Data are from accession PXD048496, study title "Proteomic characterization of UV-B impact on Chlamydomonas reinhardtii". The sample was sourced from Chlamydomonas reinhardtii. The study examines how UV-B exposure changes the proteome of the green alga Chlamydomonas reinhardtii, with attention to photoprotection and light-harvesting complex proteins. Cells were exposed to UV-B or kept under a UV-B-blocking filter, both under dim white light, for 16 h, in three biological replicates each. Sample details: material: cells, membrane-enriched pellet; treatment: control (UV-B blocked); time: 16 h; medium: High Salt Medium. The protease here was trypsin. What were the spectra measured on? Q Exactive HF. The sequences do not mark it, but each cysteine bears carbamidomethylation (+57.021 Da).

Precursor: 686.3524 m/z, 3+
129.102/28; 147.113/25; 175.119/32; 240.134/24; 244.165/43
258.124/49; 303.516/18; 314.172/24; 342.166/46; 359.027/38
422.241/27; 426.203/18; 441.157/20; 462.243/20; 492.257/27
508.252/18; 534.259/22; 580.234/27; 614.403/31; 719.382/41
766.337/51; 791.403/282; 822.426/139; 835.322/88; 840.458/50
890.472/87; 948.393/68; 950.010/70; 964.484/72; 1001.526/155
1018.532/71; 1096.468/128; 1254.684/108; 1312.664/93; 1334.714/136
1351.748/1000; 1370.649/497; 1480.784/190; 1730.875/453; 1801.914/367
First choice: SAPASYEPPVSLSASGRPQR
How sure: 90%
Calculated monoisotopic mass: 2056.0338 Da; Mass error: +0.8 ppm; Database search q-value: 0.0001; Protein match: Uncharacterized protein (CHLRE_09g400050v5, A0A2K3DCX4); Protein positions: 372-391; Species: Chlamydomonas reinhardtii; Measured neutral mass: 2056.035 Da
What each peak is: 175.119 is y1, 240.134 is APA internal, 822.426 is y15^2, 1254.684 is y12, 1334.714 is y13-17, 1351.748 is y13, 1480.784 is y14, 1730.875 is y16, 1801.914 is y17